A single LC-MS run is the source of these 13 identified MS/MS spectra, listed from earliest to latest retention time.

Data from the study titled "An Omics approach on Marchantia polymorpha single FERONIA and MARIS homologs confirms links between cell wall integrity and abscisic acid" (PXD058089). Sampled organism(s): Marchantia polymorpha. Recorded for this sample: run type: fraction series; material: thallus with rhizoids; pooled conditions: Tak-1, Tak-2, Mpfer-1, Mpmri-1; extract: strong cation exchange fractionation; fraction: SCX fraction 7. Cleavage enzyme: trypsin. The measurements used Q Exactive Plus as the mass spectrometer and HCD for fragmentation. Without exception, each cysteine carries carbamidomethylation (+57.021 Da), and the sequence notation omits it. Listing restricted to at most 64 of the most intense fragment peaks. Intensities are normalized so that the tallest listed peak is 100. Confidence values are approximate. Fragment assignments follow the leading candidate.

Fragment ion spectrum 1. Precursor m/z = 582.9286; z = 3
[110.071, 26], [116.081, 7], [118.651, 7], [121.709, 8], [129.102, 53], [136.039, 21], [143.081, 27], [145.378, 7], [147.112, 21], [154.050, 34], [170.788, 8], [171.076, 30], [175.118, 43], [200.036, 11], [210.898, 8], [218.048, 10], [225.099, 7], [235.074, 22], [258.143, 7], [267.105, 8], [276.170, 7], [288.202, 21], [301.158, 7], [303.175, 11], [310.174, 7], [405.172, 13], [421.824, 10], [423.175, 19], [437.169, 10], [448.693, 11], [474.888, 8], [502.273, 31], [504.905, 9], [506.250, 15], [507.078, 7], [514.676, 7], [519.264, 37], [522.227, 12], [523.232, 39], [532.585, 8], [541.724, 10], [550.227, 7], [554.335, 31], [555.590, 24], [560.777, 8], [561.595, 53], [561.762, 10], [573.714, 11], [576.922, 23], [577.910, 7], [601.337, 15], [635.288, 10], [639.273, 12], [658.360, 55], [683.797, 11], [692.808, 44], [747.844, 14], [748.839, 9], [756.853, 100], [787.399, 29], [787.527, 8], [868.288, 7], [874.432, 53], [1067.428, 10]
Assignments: 110.071: immonium H, 171.076: b2-CH4SO, 175.118: y1, 225.099: int. HS, 235.074: b2, 267.105: int. EH, 303.175: y2, 437.169: b7 2+, 502.273: y4, 504.905: y13 3+, 506.250: y9 2+, 561.595: p-CH4SO 3+, 561.762: y10-H2O 2+, 573.714: b10 2+, 576.922: p-H2O 3+, 601.337: y5, 635.288: y11 2+, 658.360: y6, 683.797: y12-H2O 2+, 692.808: y12 2+, 747.844: y13-H2O 2+, 756.853: y13 2+, 787.399: y7, 874.432: y8
Assignment: SM(+15.99)KDEEHSEGVAQQR (secure, 99%)
Theoretical neutral mass: 1745.7639 Da | Matched intensity: 53% | Neutral mass: 1745.764 Da

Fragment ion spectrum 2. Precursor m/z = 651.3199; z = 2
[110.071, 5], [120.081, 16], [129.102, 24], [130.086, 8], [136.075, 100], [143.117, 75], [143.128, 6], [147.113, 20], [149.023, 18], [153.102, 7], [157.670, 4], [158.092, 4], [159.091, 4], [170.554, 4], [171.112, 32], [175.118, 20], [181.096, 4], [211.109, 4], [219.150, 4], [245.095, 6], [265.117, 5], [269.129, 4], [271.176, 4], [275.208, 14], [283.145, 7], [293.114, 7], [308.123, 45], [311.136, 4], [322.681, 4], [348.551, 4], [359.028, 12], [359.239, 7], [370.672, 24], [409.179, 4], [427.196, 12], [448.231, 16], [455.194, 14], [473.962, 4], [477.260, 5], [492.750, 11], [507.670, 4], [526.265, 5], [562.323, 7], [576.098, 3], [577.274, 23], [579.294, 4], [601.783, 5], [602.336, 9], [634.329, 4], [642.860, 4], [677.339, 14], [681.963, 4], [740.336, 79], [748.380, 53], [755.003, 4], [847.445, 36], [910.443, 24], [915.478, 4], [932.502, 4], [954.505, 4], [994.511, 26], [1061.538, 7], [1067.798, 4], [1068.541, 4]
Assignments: 120.081: immonium F, 129.102: y1-H2O, 130.086: y1-NH3, 136.075: immonium Y, 143.117: int. VA-CO, 147.113: y1, 171.112: int. VA, 275.208: y2, 283.145: int. YF-CO, 308.123: b3, 311.136: int. YF, 427.196: a4, 455.194: b4, 562.323: y5, 579.294: y10 2+, 677.339: y6, 740.336: b7, 748.380: y7, 847.445: y8, 994.511: y9
Assignment: SGYFVADATDKK (secure, 99%)
Theoretical neutral mass: 1300.6299 Da | Matched intensity: 65% | Taxon: Marchantia polymorpha | Neutral mass: 1300.625 Da

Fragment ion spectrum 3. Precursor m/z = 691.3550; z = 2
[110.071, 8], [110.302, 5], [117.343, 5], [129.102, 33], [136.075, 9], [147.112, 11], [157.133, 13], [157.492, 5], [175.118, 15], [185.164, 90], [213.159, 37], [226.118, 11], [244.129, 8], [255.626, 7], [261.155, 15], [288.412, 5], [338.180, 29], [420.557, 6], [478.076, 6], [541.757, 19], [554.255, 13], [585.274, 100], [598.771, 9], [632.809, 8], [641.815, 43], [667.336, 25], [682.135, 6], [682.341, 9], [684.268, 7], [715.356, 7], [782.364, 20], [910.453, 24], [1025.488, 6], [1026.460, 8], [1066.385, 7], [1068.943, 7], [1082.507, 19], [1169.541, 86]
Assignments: 136.075: immonium Y, 175.118: y1, 185.164: a2, 213.159: b2, 244.129: int. DK, 338.180: y2, 541.757: y9 2+, 554.255: y4, 585.274: y10 2+, 632.809: y11-H2O 2+, 641.815: y11 2+, 667.336: y5, 682.341: p-H2O 2+, 715.356: b7, 782.364: y6, 910.453: y7, 1025.488: y8, 1082.507: y9, 1169.541: y10
Assignment: VISGDKDLSEYR (secure, 99%)
Theoretical neutral mass: 1380.6885 Da | Matched intensity: 76% | Neutral mass: 1380.695 Da

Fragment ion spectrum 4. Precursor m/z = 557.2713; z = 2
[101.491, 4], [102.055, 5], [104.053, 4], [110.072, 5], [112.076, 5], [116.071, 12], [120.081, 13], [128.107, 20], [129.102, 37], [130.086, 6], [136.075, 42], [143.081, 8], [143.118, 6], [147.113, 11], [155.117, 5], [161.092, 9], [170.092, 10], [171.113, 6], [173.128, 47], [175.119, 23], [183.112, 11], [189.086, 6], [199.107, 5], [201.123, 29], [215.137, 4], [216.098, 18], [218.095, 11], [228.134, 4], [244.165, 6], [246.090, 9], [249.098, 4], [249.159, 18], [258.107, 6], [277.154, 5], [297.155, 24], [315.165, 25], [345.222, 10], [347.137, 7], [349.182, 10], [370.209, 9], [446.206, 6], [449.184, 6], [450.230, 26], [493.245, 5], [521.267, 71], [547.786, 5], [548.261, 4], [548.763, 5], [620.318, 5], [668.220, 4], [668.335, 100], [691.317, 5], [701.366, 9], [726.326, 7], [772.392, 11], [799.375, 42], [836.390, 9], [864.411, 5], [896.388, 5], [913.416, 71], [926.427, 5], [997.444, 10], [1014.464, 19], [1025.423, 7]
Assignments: 104.053: immonium M, 120.081: immonium F, 161.092: int. TS-CO, 173.128: a2, 175.119: y1, 183.112: b2-H2O, 189.086: int. TS, 201.123: b2, 216.098: int. TN, 218.095: int. NM-CO, 246.090: int. NM, 297.155: b3-H2O, 315.165: b3, 347.137: int. TNM, 349.182: y3, 446.206: b4, 450.230: y4, 521.267: y5, 548.261: p-H2O 2+, 548.763: p-H2O 2+ iso1, 668.335: y6, 799.375: y7, 896.388: y8-NH3, 913.416: y8, 997.444: y9-NH3, 1014.464: y9
Assignment: VTNMFATSSR (secure, 99%)
Theoretical neutral mass: 1112.5284 Da | Matched intensity: 64% | Neutral mass: 1112.528 Da

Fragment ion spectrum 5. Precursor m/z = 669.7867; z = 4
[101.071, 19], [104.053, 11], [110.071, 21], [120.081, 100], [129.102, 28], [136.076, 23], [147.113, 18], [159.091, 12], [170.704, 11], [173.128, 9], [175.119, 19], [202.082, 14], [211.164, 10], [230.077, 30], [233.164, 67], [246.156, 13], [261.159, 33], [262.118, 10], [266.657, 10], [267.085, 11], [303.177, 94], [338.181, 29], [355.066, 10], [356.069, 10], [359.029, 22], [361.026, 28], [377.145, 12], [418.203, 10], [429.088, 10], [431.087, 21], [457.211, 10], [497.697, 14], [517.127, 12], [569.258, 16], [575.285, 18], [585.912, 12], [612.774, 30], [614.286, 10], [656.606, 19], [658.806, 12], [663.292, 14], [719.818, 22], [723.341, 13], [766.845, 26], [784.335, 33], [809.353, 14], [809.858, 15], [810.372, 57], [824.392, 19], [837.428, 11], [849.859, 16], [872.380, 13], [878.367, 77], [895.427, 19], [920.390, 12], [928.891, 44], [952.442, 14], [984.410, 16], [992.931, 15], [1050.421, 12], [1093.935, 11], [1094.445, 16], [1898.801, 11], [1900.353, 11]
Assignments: 101.071: immonium Q, 104.053: immonium M, 110.071: immonium H, 120.081: immonium F, 175.119: y1, 202.082: int. ND-CO, 230.077: int. ND, 233.164: a2, 261.159: b2, 262.118: int. FN, 303.177: y2, 377.145: int. FND, 418.203: y3, 569.258: y9 2+, 585.912: y15 3+, 612.774: y10 2+, 719.818: y12 2+, 784.335: y13 2+, 849.859: y14 2+, 872.380: y7, 878.367: y15 2+, 920.390: y16-NH3 2+, 928.891: y16 2+, 984.410: y17-NH3 2+, 992.931: y17 2+, 1050.421: y18 2+, 1093.935: y19 2+, 1094.445: y19 2+ iso1
Assignment: IFNDSDQTGMEDVSHQTTHDDQR (secure, 99%)
Theoretical neutral mass: 2675.1154 Da | Matched intensity: 57% | Neutral mass: 2675.118 Da

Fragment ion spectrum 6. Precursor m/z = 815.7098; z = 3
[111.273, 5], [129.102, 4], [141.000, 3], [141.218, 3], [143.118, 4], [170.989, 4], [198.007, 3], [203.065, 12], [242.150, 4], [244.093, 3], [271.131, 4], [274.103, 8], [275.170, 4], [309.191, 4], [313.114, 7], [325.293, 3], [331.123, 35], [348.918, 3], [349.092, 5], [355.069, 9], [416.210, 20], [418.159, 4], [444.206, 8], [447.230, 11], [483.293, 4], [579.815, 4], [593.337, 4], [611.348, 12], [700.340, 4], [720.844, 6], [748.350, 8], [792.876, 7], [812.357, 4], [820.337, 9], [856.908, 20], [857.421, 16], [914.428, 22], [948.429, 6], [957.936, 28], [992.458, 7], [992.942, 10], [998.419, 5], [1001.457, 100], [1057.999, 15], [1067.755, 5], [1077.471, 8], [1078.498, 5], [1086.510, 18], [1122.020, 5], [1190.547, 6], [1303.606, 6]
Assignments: 203.065: b2, 242.150: int. AGI, 244.093: int. DAG, 274.103: b3, 313.114: b4-H2O, 331.123: b4, 416.210: a5, 444.206: b5, 447.230: y5, 720.844: y13 2+, 748.350: y23 3+, 792.876: y15 2+, 820.337: y8, 856.908: y17 2+, 914.428: y18 2+, 948.429: y9, 957.936: y19 2+, 992.458: y20-H2O 2+, 992.942: y20-NH3 2+, 1001.457: y20 2+, 1057.999: y21 2+, 1077.471: y10, 1086.510: y22 2+, 1122.020: y23 2+, 1190.547: y11
Assignment: SDAGISSDGASGHLIEKEEDSAGGR (secure, 99%)
Theoretical neutral mass: 2444.1052 Da | Matched intensity: 74% | Neutral mass: 2444.108 Da

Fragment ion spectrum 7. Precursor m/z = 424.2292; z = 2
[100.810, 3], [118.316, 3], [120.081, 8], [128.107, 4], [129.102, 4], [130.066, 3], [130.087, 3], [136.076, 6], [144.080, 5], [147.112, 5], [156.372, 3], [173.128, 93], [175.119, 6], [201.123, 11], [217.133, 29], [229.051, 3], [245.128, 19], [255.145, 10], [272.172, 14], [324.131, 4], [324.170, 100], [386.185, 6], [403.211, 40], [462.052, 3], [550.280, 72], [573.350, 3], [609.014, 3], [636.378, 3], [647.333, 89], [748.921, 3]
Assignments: 120.081: immonium F, 173.128: a2, 175.119: y1, 201.123: b2, 217.133: int. PF-CO, 245.128: int. PF, 255.145: y2-NH3, 272.172: y2, 324.170: y5 2+, 386.185: y3-NH3, 403.211: y3, 550.280: y4, 647.333: y5
Assignment: SIPFMPR (secure, 99%)
Theoretical neutral mass: 846.4422 Da | Matched intensity: 89% | Neutral mass: 846.444 Da

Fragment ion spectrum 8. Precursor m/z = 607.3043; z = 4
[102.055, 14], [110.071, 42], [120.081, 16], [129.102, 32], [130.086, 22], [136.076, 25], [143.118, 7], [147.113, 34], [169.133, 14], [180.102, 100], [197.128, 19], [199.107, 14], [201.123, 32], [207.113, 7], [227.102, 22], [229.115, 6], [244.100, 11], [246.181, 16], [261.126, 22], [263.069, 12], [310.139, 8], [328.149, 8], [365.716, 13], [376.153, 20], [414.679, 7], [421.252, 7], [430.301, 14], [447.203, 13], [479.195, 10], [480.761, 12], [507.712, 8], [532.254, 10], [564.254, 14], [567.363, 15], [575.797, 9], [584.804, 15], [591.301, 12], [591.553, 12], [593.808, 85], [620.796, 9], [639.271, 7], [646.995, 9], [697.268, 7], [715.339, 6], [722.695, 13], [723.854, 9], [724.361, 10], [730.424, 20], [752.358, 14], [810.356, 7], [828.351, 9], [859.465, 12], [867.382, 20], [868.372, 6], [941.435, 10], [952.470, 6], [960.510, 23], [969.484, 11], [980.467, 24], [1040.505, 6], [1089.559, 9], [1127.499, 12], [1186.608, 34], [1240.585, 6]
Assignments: 102.055: immonium E, 110.071: immonium H, 129.102: y1-H2O, 130.086: y1-NH3, 136.076: immonium Y, 147.113: y1, 197.128: b2-CH4SO, 199.107: int. PE-CO, 227.102: int. PE, 246.181: y2, 261.126: b2, 263.069: int. M(+15.99)D, 310.139: int. PET-H2O, 328.149: int. PET, 365.716: y6 2+, 376.153: b3, 421.252: int. HLGI, 430.301: y4, 480.761: y8 2+, 564.254: b10 2+, 567.363: y5, 584.804: y10-H2O 2+, 591.301: p-CH4SO 4+, 591.553: p-CH4SO 4+ iso1, 593.808: y10 2+, 620.796: b11 2+, 722.695: y19 3+, 730.424: y6, 859.465: y7, 960.510: y8, 969.484: y17 2+, 1089.559: y9, 1127.499: b10, 1186.608: y10, 1240.585: b11
Assignment: LM(+15.99)DIDSEHLGIPETEYHAIVK (secure, 99%)
Theoretical neutral mass: 2425.1835 Da | Matched intensity: 62% | Taxon: Marchantia polymorpha | Neutral mass: 2425.188 Da

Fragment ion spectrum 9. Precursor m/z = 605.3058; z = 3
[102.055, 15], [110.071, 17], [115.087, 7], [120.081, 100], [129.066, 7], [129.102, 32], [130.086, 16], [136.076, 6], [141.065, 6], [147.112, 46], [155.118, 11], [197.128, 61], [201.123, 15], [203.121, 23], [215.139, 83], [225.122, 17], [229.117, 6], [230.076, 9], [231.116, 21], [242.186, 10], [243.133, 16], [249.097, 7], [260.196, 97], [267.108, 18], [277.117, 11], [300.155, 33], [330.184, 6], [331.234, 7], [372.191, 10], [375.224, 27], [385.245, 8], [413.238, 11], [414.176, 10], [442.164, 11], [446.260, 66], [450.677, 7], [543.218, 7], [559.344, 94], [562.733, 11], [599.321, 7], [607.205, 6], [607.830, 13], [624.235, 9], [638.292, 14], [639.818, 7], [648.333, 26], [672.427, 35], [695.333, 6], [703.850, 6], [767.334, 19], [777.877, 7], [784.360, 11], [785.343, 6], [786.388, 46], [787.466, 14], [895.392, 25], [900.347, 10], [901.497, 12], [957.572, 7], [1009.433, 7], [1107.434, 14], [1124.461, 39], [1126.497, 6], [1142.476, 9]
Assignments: 102.055: a1, 110.071: immonium H, 120.081: immonium F, 129.102: y1-H2O, 130.086: y1-NH3, 147.112: y1, 201.123: int. DL-CO, 215.139: a2, 225.122: b2-H2O, 229.117: int. DL, 230.076: int. ND, 242.186: y2-H2O, 243.133: b2, 249.097: int. EH-H2O, 260.196: y2, 267.108: int. EH, 277.117: int. FE, 300.155: int. LAD, 372.191: b3-H2O, 375.224: y3, 413.238: int. DLLA, 414.176: int. FEH, 446.260: y4, 543.218: int. FEHE, 559.344: y5, 562.733: b9-H2O 2+, 638.292: b5-H2O, 639.818: y11-NH3 2+, 648.333: y11 2+, 672.427: y6, 703.850: y12-H2O 2+, 767.334: b6-H2O, 777.877: y13-NH3 2+, 785.343: b6, 786.388: y13 2+, 895.392: b7-H2O, 901.497: y8, 1009.433: b8-H2O, 1124.461: b9-H2O, 1142.476: b9
Assignment: ELFEHEQNDLLADLK (secure, 99%)
Theoretical neutral mass: 1812.8894 Da | Matched intensity: 78% | Neutral mass: 1812.896 Da

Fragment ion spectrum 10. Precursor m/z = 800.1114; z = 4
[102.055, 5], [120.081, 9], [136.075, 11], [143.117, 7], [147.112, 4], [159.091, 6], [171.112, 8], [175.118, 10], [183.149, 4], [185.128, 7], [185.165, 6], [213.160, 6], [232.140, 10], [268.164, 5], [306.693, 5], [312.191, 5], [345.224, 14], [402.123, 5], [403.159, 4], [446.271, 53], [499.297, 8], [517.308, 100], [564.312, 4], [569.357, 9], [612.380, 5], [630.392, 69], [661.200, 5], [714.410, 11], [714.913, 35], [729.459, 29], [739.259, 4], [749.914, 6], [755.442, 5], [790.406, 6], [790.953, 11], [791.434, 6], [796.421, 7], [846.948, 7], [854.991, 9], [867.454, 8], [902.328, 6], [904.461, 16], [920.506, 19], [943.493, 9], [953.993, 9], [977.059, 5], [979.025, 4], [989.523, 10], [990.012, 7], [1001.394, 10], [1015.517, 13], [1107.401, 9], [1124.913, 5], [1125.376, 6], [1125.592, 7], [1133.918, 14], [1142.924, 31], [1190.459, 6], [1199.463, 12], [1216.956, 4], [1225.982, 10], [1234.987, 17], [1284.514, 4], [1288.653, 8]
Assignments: 102.055: immonium E, 120.081: immonium F, 143.117: int. AV-CO, 171.112: int. AV, 175.118: y1, 185.128: int. AL, 185.165: int. VL-CO, 213.160: int. VL, 232.140: y2, 306.693: y6-H2O 2+, 345.224: y3, 402.123: b5, 446.271: y4, 499.297: y5-H2O, 517.308: y5, 612.380: y6-H2O, 630.392: y6, 661.200: b8, 729.459: y7, 749.914: y14 2+, 943.493: y18 2+, 1015.517: y20 2+, 1107.401: b23 2+, 1133.918: b24-H2O 2+, 1142.924: b24 2+, 1190.459: b25-H2O 2+, 1199.463: b25 2+, 1225.982: b26-H2O 2+, 1234.987: b26 2+, 1284.514: b27 2+
Assignment: GGDGDSGDGSFSEGSGNSENRDEALAVLATIGR (probable, 90%)
Theoretical neutral mass: 3196.4141 Da | Matched intensity: 64% | Taxon: Marchantia polymorpha | Neutral mass: 3196.416 Da

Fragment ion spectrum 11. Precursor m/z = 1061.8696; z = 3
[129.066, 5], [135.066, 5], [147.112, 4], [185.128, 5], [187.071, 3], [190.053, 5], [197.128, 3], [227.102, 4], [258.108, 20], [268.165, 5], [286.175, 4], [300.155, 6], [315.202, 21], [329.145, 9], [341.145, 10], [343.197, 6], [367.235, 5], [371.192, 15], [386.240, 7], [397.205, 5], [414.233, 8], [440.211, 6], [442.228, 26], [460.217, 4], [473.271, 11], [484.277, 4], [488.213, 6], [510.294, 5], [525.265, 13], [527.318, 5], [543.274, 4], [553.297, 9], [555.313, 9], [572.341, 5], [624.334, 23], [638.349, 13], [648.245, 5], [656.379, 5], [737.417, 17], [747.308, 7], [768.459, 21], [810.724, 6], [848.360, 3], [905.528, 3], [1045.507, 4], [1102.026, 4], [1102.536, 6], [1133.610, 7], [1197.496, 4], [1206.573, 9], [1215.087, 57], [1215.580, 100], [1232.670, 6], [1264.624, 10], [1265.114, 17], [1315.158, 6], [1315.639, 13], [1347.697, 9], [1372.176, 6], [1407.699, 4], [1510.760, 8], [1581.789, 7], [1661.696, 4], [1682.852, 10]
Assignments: 129.066: b2, 147.112: y1, 185.128: int. IA, 187.071: int. GE, 197.128: int. VP, 227.102: int. PE, 258.108: b3, 268.165: int. ALT-H2O, 286.175: int. ALT, 300.155: int. GEI, 315.202: y3, 329.145: int. DVN, 341.145: int. PEN, 343.197: a4, 371.192: b4, 386.240: y4, 414.233: a5, 440.211: int. VPEN, 442.228: b5, 473.271: y5, 488.213: int. PENF, 510.294: y10 2+, 527.318: a6, 555.313: b6, 572.341: y6, 638.349: b7-H2O, 648.245: int. PENFC, 737.417: b8-H2O, 747.308: int. PENFCV, 768.459: y8, 905.528: y9, 1102.026: y20 2+, 1102.536: y20 2+ iso1, 1133.610: y11, 1206.573: y22-NH3 2+, 1215.087: y22 2+, 1215.580: y22 2+ iso1, 1232.670: y12, 1264.624: y23 2+, 1315.158: y24 2+, 1347.697: y13, 1510.760: y14, 1581.789: y15, 1682.852: y16
Assignment: AGEIALTVPENFCVTAYDVNNHPVVSAPAK (secure, 99%)
Theoretical neutral mass: 3182.5706 Da | Matched intensity: 78% | Neutral mass: 3182.587 Da

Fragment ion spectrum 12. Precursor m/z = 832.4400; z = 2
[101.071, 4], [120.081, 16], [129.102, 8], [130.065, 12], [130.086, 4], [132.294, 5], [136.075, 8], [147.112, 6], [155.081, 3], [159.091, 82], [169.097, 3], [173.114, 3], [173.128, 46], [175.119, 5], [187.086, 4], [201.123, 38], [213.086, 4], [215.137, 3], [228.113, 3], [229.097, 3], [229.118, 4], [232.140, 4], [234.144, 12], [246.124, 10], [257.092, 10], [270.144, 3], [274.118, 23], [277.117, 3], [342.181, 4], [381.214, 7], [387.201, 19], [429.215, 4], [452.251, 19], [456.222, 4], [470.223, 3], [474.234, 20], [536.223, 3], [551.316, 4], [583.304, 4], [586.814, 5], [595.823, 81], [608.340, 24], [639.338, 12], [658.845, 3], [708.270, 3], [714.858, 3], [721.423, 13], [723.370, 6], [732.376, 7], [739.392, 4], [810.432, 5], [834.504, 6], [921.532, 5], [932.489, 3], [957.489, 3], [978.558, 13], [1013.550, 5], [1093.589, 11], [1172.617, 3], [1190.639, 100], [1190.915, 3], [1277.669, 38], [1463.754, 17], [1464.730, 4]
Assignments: 120.081: immonium F, 129.102: y1-H2O, 130.086: y1-NH3, 147.112: y1, 159.091: immonium W, 173.128: a2, 201.123: b2, 213.086: int. PD, 234.144: y2, 246.124: int. WS-CO, 274.118: int. WS, 381.214: y3, 387.201: b3, 452.251: y4, 456.222: b4-H2O, 470.223: int. PDGSL, 474.234: b4, 551.316: y5, 583.304: int. PDGSLL, 586.814: y12-H2O 2+, 595.823: y12 2+, 608.340: y6, 639.338: y13 2+, 721.423: y7, 723.370: y14-H2O 2+, 732.376: y14 2+, 834.504: y8, 921.532: y9, 978.558: y10, 1093.589: y11, 1172.617: y12-H2O, 1190.639: y12, 1277.669: y13, 1463.754: y14
Assignment: TVWSPDGSLLGVAFSK (secure, 99%)
Theoretical neutral mass: 1662.8617 Da | Matched intensity: 84% | Taxon: Marchantia polymorpha | Neutral mass: 1662.865 Da

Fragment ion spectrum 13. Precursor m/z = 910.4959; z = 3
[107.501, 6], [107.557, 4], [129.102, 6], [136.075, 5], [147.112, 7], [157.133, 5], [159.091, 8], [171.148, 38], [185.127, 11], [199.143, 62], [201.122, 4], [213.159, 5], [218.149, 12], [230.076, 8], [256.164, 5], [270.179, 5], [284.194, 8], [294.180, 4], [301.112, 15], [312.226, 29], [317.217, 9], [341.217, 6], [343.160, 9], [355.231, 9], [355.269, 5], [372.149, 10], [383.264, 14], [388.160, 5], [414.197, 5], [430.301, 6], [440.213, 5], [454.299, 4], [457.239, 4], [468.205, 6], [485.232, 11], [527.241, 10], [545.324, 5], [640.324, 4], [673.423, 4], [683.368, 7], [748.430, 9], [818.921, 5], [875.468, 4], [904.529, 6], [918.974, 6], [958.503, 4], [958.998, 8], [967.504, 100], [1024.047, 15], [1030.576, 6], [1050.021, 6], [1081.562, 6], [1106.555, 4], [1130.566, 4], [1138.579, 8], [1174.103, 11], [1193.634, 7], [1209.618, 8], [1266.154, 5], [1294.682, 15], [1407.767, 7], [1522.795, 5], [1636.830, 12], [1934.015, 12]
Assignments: 129.102: y1-H2O, 136.075: immonium Y, 147.112: y1, 157.133: int. LA-CO, 171.148: a2, 185.127: int. LA, 199.143: b2, 201.122: y2-NH3, 213.159: int. VL, 218.149: y2, 230.076: int. ND, 256.164: int. LAA, 284.194: int. VLA, 301.112: int. AND, 312.226: b3, 317.217: y3, 343.160: int. NDL, 355.231: int. VLAA, 355.269: a4, 372.149: int. AAND, 383.264: b4, 414.197: int. ANDL, 430.301: y4, 440.213: int. NDLP, 454.299: b5, 527.241: int. PSIND, 545.324: y5, 640.324: int. PSINDI, 673.423: y6, 683.368: b7, 818.921: y14 2+, 875.468: y15 2+, 918.974: y16 2+, 958.503: y17-H2O 2+, 958.998: y17-NH3 2+, 967.504: y17 2+, 1024.047: y18 2+, 1030.576: y9, 1081.562: y19 2+, 1138.579: y20 2+, 1174.103: y21 2+, 1193.634: y10, 1209.618: y22 2+, 1266.154: y23 2+, 1294.682: y11, 1407.767: y12, 1522.795: y13, 1636.830: y14, 1934.015: y17
Assignment: VVLAANDLPSINDITYDELKDIVAK (secure, 99%)
Theoretical neutral mass: 2728.4535 Da | Matched intensity: 87% | Taxon: Marchantia polymorpha | Neutral mass: 2728.466 Da